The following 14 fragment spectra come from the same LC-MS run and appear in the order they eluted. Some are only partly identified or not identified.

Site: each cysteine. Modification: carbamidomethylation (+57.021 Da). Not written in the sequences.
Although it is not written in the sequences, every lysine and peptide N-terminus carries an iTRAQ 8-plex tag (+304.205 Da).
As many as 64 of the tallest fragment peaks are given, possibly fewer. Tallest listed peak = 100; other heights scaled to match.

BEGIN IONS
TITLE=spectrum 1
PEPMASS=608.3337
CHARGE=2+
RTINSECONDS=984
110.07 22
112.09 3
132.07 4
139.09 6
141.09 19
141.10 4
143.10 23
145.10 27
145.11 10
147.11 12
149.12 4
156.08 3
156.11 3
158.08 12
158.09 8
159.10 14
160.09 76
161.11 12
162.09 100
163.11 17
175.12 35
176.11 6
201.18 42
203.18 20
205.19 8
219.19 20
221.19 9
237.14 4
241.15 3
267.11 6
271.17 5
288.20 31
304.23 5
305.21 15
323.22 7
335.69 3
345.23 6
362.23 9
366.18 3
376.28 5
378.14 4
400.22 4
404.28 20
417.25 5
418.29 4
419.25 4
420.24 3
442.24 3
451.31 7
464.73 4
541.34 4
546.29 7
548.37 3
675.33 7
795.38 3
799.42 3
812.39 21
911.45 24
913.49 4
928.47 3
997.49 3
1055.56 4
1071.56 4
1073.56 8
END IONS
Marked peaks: 175.12 y1, 288.20 y2, 417.25 y3, 546.29 y4, 675.33 y5, 812.39 y6, 404.28 b1, 541.34 b2, 799.42 b4, 400.22 b4++, 928.47 b5, 464.73 b5++, 158.09 y1-NH3, 271.17 y2-NH3, 376.28 a1, 110.07 imm H, 112.09 imm R-NH3
ID: VHEEEIR (0.99)
Calculated mass: 1214.6562 Da
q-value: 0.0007
Order not fixed by the main ion series: none

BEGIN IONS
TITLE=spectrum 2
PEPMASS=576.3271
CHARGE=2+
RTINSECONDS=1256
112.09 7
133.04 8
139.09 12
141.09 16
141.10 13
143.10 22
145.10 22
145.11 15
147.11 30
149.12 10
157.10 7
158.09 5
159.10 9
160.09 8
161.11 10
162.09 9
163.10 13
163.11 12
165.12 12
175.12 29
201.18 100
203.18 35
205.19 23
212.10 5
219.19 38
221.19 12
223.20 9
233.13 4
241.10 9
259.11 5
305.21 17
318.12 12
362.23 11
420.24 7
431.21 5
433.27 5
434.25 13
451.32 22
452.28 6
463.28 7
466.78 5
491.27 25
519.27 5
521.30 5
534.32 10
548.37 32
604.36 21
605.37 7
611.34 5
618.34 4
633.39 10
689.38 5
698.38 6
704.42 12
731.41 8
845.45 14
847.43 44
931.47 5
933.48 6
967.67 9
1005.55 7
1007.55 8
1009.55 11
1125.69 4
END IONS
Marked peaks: 175.12 y1, 519.27 y4, 618.34 y5, 689.38 y6, 362.23 b1, 463.28 b2, 534.32 b3, 633.39 b4, 704.42 b5, 158.09 y1-NH3, 318.12 y2-NH3, 431.21 y3-NH3, 112.09 imm R-NH3, 133.04 imm C(cam)
ID: GTAVAICR (0.90)
Calculated mass: 1150.6435 Da
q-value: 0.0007
Order not fixed by the main ion series: I6-C7

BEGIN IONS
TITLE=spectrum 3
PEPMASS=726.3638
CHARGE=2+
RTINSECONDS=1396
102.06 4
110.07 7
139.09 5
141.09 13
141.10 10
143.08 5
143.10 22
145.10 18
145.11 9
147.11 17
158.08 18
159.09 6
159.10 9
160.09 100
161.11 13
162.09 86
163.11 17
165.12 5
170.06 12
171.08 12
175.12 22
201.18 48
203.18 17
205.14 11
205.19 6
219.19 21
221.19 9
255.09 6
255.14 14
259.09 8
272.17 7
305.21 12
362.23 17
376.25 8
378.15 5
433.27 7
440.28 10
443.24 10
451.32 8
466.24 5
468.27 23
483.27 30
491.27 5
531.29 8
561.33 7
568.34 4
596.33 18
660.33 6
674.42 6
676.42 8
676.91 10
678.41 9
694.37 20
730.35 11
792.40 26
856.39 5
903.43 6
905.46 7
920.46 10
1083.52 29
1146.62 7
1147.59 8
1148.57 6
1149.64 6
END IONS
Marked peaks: 175.12 y1, 272.17 y2, 483.27 y4, 856.39 y7, 468.27 b1, 596.33 b2, 255.14 y2-NH3, 466.24 y4-NH3, 792.40 y7-CH4SO, 920.46 y8-CH4SO, 440.28 a1, 568.34 a2, 694.37 precursor-CH4SO++, 102.06 imm E, 305.21 cleaved tag
ID: YQPM(ox)EPNPR (0.99)
Calculated mass: 1450.7182 Da
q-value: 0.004
Order not fixed by the main ion series: P3-E5, P6-N7

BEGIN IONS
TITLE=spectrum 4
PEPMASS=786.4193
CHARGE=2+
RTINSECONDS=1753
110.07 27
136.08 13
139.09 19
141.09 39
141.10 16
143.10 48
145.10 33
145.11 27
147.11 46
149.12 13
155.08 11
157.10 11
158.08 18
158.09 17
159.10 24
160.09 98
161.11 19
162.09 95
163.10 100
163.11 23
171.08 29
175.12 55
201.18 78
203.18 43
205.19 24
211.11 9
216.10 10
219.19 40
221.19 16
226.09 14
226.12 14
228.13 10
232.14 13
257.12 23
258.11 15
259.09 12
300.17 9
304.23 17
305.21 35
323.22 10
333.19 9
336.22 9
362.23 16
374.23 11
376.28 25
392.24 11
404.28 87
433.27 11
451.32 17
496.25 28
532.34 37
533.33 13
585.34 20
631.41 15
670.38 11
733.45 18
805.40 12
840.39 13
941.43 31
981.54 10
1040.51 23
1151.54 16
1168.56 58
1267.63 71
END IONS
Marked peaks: 175.12 y1, 333.19 y3, 496.25 y4, 840.39 y7, 941.43 y8, 1040.51 y9, 1168.56 y10, 404.28 b1, 532.34 b2, 631.41 b3, 158.09 y1-NH3, 1151.54 y10-NH3, 376.28 a1, 136.08 imm Y
ID: VQVTSQEYSAR (0.99)
Calculated mass: 1570.8258 Da
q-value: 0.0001
Order not fixed by the main ion series: S5-E7, S9-A10

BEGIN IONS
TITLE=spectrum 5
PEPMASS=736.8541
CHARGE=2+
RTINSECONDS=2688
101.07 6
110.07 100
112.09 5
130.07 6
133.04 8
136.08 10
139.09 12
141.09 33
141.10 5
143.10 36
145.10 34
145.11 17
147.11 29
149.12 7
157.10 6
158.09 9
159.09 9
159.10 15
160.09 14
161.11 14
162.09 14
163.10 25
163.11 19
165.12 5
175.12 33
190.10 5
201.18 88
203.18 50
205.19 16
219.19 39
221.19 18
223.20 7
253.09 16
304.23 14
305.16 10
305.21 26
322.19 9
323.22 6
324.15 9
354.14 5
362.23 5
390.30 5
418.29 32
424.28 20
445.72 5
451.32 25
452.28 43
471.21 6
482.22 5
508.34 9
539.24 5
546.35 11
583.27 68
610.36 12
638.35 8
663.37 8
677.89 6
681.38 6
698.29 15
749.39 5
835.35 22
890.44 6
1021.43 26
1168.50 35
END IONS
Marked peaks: 175.12 y1, 322.19 y2, 482.22 y3, 583.27 y4, 698.29 y5, 835.35 y6, 1021.43 y7, 452.28 b1, 638.35 b2, 890.44 b4, 445.72 b4++, 158.09 y1-NH3, 305.16 y2-NH3, 424.28 a1, 610.36 a2, 354.14 int(HDT), 110.07 imm H, 112.09 imm R-NH3, 133.04 imm C(cam), 159.09 imm W
ID: FWHDTCFR (0.99)
Calculated mass: 1471.6974 Da
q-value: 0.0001
Order not fixed by the main ion series: none

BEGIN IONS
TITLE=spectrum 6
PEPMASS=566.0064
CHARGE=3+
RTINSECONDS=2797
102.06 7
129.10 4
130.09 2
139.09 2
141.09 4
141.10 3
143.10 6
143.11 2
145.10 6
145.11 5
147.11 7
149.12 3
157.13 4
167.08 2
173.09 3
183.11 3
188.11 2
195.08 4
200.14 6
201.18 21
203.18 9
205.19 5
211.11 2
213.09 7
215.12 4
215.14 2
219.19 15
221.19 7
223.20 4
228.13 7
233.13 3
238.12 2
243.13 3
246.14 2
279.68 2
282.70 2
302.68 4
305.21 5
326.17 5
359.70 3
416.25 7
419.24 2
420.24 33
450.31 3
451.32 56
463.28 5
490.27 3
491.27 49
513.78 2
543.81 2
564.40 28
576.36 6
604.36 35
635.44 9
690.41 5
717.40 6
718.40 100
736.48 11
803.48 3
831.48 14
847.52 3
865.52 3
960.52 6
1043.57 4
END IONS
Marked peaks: 451.32 y1, 564.40 y2, 282.70 y2++, 635.44 y3, 736.48 y4, 865.52 y5, 420.24 b1, 491.27 b2, 604.36 b3, 718.40 b4, 831.48 b5, 960.52 b6, 847.52 y5-H2O, 1043.57 b7-H2O, 463.28 a2, 576.36 a3, 690.41 a4, 803.48 a5, 173.09 int(TA), 200.14 int(LN-CO), 215.14 int(IE-CO), 228.13 int(LN), 243.13 int(IE), 102.06 imm E, 305.21 cleaved tag
ID: DALNIETAIK (0.99)
Calculated mass: 1695.0028 Da
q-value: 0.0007
Order not fixed by the main ion series: none

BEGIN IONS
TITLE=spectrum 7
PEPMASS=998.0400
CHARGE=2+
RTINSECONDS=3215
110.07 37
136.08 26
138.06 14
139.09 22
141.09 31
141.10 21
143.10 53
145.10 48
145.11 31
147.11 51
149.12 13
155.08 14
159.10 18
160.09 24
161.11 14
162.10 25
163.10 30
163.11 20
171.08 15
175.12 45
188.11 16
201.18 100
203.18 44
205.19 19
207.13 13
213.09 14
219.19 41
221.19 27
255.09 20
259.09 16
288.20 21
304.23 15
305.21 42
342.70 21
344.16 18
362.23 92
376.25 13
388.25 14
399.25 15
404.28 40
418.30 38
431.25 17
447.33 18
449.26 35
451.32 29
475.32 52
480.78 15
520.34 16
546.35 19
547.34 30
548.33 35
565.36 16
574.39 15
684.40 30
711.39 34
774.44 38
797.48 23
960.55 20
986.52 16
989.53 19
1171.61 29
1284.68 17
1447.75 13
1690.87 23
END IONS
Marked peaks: 175.12 y1, 774.44 y8, 986.52 y10, 1171.61 y13, 1284.68 y14, 1447.75 y15, 362.23 b1, 449.26 b2, 548.33 b3, 711.39 b4, 431.25 b2-H2O, 520.34 a3, 989.53 precursor-NH3++, 136.08 imm Y, 305.21 cleaved tag
ID: GSVYIGGAPDVATLTGGR (0.90)
Calculated mass: 1994.0740 Da
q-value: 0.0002
Order not fixed by the main ion series: G6-A8, P9-D10, V11-G17

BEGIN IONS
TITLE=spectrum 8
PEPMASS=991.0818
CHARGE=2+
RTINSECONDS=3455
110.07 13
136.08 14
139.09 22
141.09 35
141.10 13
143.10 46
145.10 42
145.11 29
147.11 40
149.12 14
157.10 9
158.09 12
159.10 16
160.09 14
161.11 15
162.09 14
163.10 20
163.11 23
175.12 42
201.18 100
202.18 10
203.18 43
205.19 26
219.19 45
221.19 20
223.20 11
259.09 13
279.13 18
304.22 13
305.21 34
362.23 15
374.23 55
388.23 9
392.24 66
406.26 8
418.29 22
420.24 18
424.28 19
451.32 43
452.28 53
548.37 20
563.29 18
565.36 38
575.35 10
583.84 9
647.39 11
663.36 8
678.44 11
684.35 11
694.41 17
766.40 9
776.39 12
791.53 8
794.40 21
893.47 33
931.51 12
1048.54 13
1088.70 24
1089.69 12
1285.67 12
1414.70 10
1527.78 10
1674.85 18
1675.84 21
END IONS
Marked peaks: 451.32 y1, 565.36 y2, 678.44 y3, 791.53 y4, 1088.70 y7, 392.24 b1, 663.36 b4, 794.40 b5, 893.47 b6, 694.41 y10-H2O++, 776.39 b5-H2O, 766.40 a5
ID: SPSSMVPSILINK (0.99)
Calculated mass: 1980.1539 Da
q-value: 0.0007
Order not fixed by the main ion series: P2-S4, P7-I9

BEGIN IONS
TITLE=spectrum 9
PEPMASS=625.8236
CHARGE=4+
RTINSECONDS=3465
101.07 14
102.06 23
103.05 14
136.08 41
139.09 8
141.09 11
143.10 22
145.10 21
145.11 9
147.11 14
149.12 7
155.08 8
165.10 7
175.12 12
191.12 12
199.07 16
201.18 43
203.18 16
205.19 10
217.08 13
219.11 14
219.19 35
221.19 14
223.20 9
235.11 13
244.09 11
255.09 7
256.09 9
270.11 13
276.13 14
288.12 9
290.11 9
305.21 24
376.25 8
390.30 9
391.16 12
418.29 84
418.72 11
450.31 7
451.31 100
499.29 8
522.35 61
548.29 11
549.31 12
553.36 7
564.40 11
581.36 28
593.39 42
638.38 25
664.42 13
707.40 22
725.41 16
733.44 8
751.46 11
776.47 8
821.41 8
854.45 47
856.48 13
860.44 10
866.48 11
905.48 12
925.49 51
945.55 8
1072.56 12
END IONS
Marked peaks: 451.31 y1, 522.35 y2, 593.39 y3, 664.42 y4, 751.46 y5, 866.48 y6, 418.29 b1, 581.36 b2, 638.38 b3, 725.41 b4, 854.45 b5, 925.49 b6, 1072.56 b7, 707.40 b4-H2O, 390.30 a1, 553.36 a2, 191.12 int(AF-CO), 199.07 int(SE-H2O), 217.08 int(SE), 219.11 int(AF), 244.09 int(QD), 270.11 int(SEA-H2O), 276.13 int(FQ), 288.12 int(SEA), 391.16 int(DFQ), 101.07 imm Q, 102.06 imm E, 136.08 imm Y
ID: LYGSEAFATDFQDSAAAK (0.99)
Calculated mass: 2499.2743 Da
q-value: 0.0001
Order not fixed by the main ion series: A8-Q12

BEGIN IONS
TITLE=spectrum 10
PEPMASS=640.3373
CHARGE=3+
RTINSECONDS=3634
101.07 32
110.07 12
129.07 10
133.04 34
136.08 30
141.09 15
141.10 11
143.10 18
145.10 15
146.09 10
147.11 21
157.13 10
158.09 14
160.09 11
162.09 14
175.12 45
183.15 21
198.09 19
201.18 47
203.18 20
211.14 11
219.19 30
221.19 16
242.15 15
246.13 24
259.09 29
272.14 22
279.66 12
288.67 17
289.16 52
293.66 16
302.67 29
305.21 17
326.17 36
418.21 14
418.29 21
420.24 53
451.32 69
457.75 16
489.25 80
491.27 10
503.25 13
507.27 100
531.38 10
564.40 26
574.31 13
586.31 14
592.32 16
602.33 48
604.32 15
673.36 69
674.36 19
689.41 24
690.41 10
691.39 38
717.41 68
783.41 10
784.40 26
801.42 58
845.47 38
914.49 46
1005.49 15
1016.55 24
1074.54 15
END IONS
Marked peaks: 175.12 y1, 289.16 y2, 418.21 y3, 602.33 y5, 673.36 y6, 801.42 y7, 914.49 y8, 1074.54 y9, 420.24 b1, 507.27 b2, 604.32 b3, 717.41 b4, 845.47 b5, 1005.49 b6, 158.09 y1-NH3, 272.14 y2-NH3, 783.41 y7-H2O, 784.40 y7-NH3, 586.31 b3-H2O, 689.41 a4, 183.15 int(PI-CO), 211.14 int(PI), 242.15 int(IQ), 101.07 imm Q, 133.04 imm C(cam), 305.21 cleaved tag
ID: DSPIQCIQAIAENR (0.99)
Calculated mass: 1917.9885 Da
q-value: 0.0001
Order not fixed by the main ion series: I10-A11

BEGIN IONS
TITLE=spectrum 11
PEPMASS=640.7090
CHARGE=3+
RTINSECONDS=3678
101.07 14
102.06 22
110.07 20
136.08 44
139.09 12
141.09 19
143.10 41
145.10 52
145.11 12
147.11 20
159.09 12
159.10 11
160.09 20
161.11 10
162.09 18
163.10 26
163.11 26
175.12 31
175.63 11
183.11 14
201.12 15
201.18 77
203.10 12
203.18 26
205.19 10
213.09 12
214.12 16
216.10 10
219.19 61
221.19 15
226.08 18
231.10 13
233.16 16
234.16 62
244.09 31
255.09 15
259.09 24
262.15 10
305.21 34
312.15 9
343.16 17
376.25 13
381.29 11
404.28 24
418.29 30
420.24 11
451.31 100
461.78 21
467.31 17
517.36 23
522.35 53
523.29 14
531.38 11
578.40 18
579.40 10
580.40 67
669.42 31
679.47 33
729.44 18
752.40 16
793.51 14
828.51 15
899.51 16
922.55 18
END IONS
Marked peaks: 175.12 y1, 523.29 y5, 262.15 y5++, 752.40 y8, 404.28 b1, 517.36 b2, 729.44 b4, 828.51 b5, 101.07 imm Q
ID: VLPDVLQVSAAPPGPR (0.80); LLVYEALEYAK (0.05); other (0.15)

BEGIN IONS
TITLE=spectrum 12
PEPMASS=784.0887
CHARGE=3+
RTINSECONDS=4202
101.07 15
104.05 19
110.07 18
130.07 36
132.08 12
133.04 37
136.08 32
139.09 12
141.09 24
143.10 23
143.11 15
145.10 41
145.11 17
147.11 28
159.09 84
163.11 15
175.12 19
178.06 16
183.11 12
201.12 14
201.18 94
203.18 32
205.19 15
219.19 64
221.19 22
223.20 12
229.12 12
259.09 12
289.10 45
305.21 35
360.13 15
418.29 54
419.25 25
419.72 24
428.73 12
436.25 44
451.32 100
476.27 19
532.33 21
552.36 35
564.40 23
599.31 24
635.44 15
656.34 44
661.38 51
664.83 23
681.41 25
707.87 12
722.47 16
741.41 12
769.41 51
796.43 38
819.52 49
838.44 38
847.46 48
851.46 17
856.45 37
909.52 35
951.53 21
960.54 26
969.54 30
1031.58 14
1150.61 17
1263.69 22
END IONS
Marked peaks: 451.32 y1, 552.36 y2, 681.41 y3, 796.43 y4, 909.52 y5, 436.25 b1, 599.31 b2, 656.34 b3, 769.41 b4, 856.45 b5, 969.54 b6, 838.44 b5-H2O, 951.53 b6-H2O, 360.13 int(CQA), 101.07 imm Q, 104.05 imm M, 133.04 imm C(cam), 136.08 imm Y, 305.21 cleaved tag
ID: MYGISLCQAILDETK (0.99)
Calculated mass: 2349.2534 Da
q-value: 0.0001
Order not fixed by the main ion series: C7-I10
Probable second peptide in the scan: NLEWIAGGTWTPSALK, charge 3, m/z 784.78; its peaks: 564.40 y2, 635.44 y3, 661.38 b3, 722.47 y4, 819.52 y5, 847.46 b4, 960.54 b5, 1031.58 b6

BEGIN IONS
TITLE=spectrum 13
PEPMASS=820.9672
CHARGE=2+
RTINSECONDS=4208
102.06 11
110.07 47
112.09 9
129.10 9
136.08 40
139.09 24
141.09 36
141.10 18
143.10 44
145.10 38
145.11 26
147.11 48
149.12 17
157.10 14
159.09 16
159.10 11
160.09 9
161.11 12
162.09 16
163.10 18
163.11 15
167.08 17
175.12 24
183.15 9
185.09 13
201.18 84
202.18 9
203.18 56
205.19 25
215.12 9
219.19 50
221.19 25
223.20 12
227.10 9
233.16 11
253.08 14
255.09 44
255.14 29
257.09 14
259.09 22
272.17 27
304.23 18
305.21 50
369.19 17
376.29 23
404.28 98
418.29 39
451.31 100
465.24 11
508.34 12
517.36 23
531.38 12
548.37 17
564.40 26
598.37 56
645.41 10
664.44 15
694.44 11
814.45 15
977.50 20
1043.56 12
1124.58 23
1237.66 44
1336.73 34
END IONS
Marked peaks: 175.12 y1, 272.17 y2, 598.37 y5, 814.45 y7, 977.50 y8, 1124.58 y9, 1237.66 y10, 404.28 b1, 517.36 b2, 664.44 b3, 1043.56 b6, 255.14 y2-NH3, 369.19 y3-NH3, 376.29 a1, 112.09 imm R-NH3, 136.08 imm Y
ID: VLFYTDLVNPR (0.99)
Calculated mass: 1639.9240 Da
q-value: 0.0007
Order not fixed by the main ion series: T5-D6, L7-N9

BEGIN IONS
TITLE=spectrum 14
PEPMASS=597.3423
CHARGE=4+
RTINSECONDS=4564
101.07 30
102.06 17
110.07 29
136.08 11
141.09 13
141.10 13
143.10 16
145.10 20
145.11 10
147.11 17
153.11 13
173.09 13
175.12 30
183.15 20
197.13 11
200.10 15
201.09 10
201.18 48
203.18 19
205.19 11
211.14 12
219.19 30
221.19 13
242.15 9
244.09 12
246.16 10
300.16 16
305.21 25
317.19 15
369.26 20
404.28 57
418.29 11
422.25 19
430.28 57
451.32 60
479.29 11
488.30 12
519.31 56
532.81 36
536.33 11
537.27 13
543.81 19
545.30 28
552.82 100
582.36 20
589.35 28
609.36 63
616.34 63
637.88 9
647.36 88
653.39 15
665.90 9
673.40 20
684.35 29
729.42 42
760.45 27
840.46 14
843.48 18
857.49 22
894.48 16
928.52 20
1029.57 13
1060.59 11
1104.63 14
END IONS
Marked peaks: 175.12 y1, 537.27 y5, 684.35 y6, 894.48 y8, 369.26 b1++, 532.81 b4++, 589.35 b5++, 637.88 b6++, 673.40 b7++, 843.48 b10-NH3++, 305.21 cleaved tag
ID: KPDDLPAFPLFSAFGR (0.90)
Calculated mass: 2385.3306 Da
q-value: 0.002
Order not fixed by the main ion series: P2-D4, P9-L10, S12-G15

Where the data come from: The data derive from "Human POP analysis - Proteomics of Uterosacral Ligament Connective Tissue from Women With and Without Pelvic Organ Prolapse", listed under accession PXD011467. The origin of the sample is Homo sapiens. Recorded for this sample: material: uterosacral ligament connective tissue. Protein digestion was performed with trypsin. Instrument for these spectra: Q Exactive.